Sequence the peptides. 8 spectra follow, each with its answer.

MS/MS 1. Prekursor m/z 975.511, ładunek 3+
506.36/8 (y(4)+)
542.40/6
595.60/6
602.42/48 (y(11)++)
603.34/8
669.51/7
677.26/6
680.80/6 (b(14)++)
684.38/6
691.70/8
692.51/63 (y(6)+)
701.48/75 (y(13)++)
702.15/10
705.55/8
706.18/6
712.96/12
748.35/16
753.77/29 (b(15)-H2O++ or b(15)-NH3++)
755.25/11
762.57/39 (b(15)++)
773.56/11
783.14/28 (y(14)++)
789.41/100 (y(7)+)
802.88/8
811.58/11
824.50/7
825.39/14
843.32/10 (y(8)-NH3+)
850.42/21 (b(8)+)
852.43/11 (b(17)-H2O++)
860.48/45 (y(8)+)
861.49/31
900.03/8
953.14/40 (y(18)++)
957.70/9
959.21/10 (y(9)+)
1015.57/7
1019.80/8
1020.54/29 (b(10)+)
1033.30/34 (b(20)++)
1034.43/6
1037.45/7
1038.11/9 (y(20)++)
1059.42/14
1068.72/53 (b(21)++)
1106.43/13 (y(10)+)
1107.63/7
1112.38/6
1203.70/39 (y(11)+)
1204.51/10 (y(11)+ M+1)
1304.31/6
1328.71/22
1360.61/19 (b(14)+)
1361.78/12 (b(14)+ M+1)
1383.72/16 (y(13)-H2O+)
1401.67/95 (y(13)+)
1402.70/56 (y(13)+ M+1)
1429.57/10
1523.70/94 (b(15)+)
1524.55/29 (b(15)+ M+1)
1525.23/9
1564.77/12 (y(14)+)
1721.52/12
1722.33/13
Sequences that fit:
  KLGSFAFVGLPTAAYPTPFVAPGEETTR, highly likely

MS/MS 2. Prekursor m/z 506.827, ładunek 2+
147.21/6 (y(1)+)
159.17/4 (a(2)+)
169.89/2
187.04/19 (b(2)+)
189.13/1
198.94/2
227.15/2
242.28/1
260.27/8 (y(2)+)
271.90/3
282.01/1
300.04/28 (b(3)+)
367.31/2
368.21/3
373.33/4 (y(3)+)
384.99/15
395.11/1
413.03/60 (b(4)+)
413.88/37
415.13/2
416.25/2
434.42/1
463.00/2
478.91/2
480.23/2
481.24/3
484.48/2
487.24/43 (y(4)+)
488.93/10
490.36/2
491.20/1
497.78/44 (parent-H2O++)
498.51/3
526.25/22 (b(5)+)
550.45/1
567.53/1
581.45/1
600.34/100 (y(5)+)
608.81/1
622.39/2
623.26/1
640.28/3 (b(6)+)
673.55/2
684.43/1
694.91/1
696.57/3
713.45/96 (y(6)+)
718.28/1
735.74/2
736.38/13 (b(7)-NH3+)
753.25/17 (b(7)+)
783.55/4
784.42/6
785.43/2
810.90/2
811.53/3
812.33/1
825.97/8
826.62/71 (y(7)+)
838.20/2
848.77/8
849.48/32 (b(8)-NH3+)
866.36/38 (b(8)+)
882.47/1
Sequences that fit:
  GELILNIIK, almost certain

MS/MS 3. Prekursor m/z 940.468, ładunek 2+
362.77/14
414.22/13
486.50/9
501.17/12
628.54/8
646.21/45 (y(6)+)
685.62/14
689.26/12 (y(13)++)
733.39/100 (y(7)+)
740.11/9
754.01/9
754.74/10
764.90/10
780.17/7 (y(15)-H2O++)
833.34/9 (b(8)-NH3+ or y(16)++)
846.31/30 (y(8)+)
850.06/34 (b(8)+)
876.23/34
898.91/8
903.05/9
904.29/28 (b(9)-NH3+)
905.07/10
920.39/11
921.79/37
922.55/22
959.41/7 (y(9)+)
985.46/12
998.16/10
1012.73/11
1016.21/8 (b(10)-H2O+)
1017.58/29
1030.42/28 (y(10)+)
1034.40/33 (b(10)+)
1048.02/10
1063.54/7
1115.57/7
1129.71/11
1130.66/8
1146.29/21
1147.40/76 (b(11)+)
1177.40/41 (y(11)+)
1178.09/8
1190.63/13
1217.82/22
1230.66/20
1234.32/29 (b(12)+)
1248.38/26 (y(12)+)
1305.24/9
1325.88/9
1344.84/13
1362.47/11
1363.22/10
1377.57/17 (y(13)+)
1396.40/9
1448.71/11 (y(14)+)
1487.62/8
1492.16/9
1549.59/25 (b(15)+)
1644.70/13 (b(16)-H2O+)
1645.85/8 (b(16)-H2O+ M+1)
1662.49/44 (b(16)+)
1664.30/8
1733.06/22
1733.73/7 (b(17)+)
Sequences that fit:
  NTSEAEAFALLSEEGIAK, almost certain

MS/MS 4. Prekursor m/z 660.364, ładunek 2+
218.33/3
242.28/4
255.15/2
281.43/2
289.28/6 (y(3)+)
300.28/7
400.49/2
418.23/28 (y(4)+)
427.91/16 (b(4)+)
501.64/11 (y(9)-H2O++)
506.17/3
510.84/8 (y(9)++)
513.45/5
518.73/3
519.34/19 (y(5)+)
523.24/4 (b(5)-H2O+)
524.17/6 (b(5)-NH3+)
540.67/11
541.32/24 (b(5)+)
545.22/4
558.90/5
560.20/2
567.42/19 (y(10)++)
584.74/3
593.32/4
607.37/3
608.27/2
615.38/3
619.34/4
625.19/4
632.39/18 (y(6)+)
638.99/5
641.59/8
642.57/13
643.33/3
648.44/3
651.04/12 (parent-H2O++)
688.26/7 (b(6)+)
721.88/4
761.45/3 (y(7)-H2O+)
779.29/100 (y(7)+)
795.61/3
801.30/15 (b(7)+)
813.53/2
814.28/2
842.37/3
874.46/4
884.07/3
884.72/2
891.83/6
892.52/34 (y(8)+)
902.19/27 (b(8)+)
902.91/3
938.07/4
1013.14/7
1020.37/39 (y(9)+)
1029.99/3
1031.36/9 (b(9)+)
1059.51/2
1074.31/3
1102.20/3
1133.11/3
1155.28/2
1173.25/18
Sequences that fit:
  DALQIFLTEAAK, almost certain

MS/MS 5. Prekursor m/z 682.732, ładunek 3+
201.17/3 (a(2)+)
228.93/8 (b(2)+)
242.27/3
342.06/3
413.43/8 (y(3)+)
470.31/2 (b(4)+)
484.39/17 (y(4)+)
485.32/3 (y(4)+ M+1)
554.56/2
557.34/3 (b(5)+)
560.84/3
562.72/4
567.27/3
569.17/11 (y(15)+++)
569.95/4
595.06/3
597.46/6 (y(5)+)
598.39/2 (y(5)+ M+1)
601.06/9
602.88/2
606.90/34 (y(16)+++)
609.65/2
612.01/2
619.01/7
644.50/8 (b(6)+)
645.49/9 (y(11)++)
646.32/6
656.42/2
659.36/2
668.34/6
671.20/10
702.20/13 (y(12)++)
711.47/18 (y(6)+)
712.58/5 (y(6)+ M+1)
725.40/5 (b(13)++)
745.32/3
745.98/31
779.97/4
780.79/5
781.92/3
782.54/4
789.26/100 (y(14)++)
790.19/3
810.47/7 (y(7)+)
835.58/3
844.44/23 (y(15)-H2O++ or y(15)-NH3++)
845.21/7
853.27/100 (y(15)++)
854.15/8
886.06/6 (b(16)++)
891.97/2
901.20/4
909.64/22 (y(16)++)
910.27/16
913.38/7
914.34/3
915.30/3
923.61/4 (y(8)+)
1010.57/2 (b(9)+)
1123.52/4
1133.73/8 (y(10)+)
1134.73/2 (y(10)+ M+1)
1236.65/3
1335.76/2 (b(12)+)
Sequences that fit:
  DLLQSSLRPILVNLAHTR, almost certain

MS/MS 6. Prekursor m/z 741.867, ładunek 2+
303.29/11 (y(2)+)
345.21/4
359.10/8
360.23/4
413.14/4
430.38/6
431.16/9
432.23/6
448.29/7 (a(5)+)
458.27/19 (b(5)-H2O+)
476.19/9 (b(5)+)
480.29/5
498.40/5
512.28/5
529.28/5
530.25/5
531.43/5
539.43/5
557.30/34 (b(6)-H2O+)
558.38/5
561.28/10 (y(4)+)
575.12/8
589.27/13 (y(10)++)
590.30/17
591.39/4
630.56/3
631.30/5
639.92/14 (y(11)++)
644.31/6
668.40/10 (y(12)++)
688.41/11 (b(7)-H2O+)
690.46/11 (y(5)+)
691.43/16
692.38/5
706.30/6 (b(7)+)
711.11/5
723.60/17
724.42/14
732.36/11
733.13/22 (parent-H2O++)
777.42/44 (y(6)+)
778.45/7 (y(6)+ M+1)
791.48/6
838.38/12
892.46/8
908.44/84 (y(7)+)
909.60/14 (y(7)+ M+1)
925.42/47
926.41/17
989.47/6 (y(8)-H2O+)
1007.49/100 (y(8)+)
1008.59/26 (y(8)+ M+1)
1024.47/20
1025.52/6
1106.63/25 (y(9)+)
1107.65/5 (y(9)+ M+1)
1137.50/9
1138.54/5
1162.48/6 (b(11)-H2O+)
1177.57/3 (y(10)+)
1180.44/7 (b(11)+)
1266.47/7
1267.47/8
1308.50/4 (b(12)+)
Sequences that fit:
  FGTAVVMSEEEKR, almost certain

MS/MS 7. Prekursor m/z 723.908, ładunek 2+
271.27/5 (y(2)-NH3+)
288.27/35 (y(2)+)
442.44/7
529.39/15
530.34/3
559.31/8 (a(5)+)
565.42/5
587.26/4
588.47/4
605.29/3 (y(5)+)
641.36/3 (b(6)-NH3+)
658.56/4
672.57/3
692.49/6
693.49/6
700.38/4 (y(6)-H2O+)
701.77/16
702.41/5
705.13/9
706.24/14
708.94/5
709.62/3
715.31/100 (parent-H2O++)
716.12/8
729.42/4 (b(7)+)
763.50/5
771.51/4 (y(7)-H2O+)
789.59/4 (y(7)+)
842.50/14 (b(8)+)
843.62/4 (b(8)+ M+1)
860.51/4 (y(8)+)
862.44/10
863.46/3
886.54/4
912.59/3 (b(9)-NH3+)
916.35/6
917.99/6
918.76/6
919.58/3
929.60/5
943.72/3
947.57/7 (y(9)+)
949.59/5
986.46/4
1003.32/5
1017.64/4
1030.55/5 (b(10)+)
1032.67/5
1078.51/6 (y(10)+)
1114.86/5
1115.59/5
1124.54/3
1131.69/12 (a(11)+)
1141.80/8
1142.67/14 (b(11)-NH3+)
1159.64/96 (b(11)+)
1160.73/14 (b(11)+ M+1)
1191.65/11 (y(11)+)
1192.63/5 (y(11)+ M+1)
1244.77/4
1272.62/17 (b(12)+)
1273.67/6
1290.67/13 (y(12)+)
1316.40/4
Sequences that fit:
  RVLMSAALSTELR, almost certain

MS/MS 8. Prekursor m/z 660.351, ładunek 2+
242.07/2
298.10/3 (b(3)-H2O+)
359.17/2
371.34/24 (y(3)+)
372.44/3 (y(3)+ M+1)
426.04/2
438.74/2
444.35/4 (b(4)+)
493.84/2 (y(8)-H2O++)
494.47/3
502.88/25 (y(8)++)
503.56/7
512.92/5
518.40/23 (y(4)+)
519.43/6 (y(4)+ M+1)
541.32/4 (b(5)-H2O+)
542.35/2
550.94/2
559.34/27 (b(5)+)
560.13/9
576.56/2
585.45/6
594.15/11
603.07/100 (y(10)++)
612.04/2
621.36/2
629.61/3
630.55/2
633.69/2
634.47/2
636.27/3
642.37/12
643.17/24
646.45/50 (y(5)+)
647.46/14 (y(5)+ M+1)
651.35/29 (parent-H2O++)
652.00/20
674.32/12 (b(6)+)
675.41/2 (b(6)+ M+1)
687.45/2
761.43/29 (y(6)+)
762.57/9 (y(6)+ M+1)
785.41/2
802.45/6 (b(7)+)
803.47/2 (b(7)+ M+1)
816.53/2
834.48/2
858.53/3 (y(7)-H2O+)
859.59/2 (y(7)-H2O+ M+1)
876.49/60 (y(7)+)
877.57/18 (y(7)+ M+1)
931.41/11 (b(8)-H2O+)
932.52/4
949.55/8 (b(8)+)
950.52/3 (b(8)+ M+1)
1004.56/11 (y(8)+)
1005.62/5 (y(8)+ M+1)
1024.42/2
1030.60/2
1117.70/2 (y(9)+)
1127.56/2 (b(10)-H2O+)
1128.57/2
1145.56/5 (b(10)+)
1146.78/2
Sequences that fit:
  DSLKDDKFPVR, almost certain

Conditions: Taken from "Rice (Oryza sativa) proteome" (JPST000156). The biological source of the sample is Oryza sativa. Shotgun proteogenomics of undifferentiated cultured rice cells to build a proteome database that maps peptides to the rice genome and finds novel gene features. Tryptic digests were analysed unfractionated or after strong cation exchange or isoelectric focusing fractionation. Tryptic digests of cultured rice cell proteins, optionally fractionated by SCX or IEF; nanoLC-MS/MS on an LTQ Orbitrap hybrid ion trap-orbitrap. Proteins were subjected to digestion with trypsin. The experiment used LTQ Orbitrap as its mass spectrometer. MS2 resolution: low (0.5 m/z tolerance).